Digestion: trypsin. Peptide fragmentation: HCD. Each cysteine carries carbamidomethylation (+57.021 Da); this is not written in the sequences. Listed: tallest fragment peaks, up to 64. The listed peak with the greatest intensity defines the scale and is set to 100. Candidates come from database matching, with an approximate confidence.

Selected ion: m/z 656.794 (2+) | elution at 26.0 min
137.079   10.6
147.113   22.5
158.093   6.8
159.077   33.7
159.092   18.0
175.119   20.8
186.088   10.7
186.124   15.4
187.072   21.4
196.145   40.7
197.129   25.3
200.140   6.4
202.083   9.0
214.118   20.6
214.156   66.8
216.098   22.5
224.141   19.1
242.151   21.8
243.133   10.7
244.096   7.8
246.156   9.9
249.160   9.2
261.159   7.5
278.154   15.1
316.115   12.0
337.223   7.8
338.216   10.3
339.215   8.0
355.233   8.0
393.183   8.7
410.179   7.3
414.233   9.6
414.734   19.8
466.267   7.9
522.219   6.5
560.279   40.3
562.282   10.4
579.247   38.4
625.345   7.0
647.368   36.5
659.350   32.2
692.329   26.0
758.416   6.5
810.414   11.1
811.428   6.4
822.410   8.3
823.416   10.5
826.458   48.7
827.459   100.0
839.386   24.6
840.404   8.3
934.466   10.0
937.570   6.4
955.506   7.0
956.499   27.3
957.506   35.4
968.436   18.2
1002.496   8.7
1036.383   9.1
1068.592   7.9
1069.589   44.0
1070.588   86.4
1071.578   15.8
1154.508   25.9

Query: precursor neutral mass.
It comes to 1311.573 Da, via (m/z − 1.00728) × 2.

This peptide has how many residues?
The peptide is 12 residues long.

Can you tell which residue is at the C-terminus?
It is lysine (K).

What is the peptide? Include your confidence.
SAGEEFLGEDMK
Reliability: 0.99

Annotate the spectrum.
147.11 [y1]; 159.08 [b2]; 216.10 [b3]; 278.15 [y2]; 393.18 [y3]; 522.22 [y4]; 579.25 [y5]; 692.33 [y6]; 839.39 [y7]; 968.44 [y8]; 1154.51 [y10]

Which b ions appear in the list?
b2 and b3.

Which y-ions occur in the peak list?
y1, y2, y3, y4, y5, y6, y7, y8 and y10.